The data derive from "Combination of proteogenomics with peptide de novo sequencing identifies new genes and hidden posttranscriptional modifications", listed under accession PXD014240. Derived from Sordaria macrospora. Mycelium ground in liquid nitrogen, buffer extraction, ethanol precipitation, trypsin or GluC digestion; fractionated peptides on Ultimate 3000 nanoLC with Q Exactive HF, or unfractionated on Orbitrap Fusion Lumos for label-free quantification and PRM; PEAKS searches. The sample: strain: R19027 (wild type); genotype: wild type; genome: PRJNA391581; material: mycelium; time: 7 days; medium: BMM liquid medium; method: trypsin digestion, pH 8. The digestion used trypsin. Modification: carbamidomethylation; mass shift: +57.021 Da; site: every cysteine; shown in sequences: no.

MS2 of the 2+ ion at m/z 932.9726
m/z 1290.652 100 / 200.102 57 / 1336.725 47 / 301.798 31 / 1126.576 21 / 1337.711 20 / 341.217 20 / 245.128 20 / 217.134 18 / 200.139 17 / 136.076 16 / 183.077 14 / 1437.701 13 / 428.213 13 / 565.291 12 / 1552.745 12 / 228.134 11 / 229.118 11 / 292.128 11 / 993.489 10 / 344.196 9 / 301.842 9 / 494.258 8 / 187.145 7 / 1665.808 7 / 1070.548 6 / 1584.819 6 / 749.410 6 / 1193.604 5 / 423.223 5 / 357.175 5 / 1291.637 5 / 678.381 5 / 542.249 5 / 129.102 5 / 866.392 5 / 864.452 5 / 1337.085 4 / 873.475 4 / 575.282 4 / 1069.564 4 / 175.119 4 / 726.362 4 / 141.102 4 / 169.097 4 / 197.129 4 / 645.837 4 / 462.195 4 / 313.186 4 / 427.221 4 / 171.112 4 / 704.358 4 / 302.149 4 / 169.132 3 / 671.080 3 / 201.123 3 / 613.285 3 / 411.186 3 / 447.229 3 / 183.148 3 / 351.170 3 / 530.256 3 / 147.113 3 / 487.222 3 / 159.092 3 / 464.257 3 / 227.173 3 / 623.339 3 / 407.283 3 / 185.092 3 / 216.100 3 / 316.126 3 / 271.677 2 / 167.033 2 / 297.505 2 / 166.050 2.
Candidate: AQLDFPSLEDALAAFEK
Est. probability: 99%
Mods: none
Chemical formula: C85H129N19O28
Share of listed intensity explained: 51%
Bonds covered: 13 of 16
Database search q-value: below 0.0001
Observed mass: 1863.931 Da
Stretches of unproven order: A1-Q2, S7-L8, F15-E16
Annotated peaks: 129.10 -> y1-H2O+, 147.11 -> y1+, 183.08 -> b2-NH3+, 185.09 -> internal PS, 200.10 -> b2+, 201.12 -> internal SL, 217.13 -> internal FP-CO, 229.12 -> internal LD, 245.13 -> internal FP, 313.19 -> b3+, 357.18 -> internal QLD, 411.19 -> b4-NH3+, 423.22 -> y3+, 427.22 -> internal PSLE, 428.21 -> b4+, 494.26 -> y4+, 565.29 -> y5+, 575.28 -> b5+, 613.29 -> internal PSLEDA, 645.84 -> y12++, 678.38 -> y6+, 749.41 -> y7+, 864.45 -> y8+, 993.49 -> y9+, 1193.60 -> y11+, 1290.65 -> y12+, 1437.70 -> y13+, 1552.75 -> y14+, 1665.81 -> y15+
Another precursor seems to contribute: NLLLGEYQIDPAPFVVELDQHPLGPGIQAELGER (4+, m/z 932.74): 175.12 -> y1+, 228.13 -> b2+, 341.22 -> b3+, 1069.56 -> y10+, 1126.58 -> y11+, 1336.73 -> y13+